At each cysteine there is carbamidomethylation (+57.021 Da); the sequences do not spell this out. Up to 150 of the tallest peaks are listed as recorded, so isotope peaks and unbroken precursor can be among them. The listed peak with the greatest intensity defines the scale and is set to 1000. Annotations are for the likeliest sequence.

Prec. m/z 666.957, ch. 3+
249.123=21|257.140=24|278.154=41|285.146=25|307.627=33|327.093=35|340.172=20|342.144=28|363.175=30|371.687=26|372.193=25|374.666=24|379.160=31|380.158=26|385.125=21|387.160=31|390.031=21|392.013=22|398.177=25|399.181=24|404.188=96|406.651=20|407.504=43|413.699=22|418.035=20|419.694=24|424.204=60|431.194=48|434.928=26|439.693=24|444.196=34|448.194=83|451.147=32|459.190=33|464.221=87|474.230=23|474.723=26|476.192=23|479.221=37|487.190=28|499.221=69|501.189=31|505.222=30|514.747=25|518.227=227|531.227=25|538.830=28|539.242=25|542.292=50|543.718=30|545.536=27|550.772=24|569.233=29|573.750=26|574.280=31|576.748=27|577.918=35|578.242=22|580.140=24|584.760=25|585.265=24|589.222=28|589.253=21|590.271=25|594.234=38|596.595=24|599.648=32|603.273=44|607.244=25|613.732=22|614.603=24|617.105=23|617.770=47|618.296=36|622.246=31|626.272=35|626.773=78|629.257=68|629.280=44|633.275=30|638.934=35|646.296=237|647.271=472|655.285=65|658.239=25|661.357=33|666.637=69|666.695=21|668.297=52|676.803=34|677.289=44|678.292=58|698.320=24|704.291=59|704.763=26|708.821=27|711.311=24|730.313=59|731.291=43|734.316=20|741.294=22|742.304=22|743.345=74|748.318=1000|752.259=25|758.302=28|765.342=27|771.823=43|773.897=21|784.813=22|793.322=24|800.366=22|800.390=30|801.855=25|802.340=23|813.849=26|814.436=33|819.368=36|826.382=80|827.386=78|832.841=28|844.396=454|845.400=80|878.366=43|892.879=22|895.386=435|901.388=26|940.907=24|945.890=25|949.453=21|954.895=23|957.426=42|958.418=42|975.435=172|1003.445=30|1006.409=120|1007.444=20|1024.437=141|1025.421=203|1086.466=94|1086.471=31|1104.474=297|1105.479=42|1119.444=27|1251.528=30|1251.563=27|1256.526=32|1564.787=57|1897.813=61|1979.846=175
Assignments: 404.188 -> y3+ +NDR, 518.227 -> y4+ +N, 647.271 -> y5+ +E, 748.318 -> y6+ +T, 374.666 -> y6++, 895.386 -> y7+ +F, 448.194 -> y7++, 1024.437 -> y8+ +E, 578.242 -> y9++ +M, 1256.526 -> y10+ +T, 677.289 -> y11++ +P, 819.368 -> y13++ +HF, 1897.813 -> y15+ +PY, 633.275 -> y15+++, 499.221 -> b4+, 646.296 -> b5+ +F, 743.345 -> b6+ +P, 844.396 -> b7+ +T, 975.435 -> b8+ +M, 1104.474 -> b9+ +E, 1251.563 -> b10+ +F, 626.272 -> b10++, 676.803 -> b11++ +T, 387.160 -> y3-NH3+, 629.257 -> y5-H2O+, 730.313 -> y6-H2O+, 731.291 -> y6-NH3+, 878.366 -> y7-NH3+, 1006.409 -> y8-H2O+, 569.233 -> y9-H2O++, 742.304 -> y12-NH3++, 940.907 -> y15-NH3++, 363.175 -> b6-H2O++, 826.382 -> b7-H2O+, 413.699 -> b7-H2O++, 957.426 -> b8-H2O+, 479.221 -> b8-H2O++, 1086.471 -> b9-H2O+, 249.123 -> int FT, 398.177 -> int PYH, 459.190 -> int PTME, 827.386 -> b7-H2O+ M+1, 845.400 -> b7+ M+1, 1105.479 -> b9+ M+1
Interpretation: TPYHFPTMEFTENNDR, very high, 99%
Molecular formula: C88H123N23O29S
Theoretical neutral mass: 1997.8578 Da
Matched intensity: 58%
Bonds covered: 12 of 15
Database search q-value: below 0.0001
Order not shown by the fragments: P2-Y3, N14-R16

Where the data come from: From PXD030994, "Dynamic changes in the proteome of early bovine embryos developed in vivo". Source organism: Bos taurus. Sample conditions: strain: Holstein (donor dams); material: pooled embryos; setting: developed in vivo; time: blastocyst. Enzyme: trypsin. Spectra were acquired on timsTOF Pro.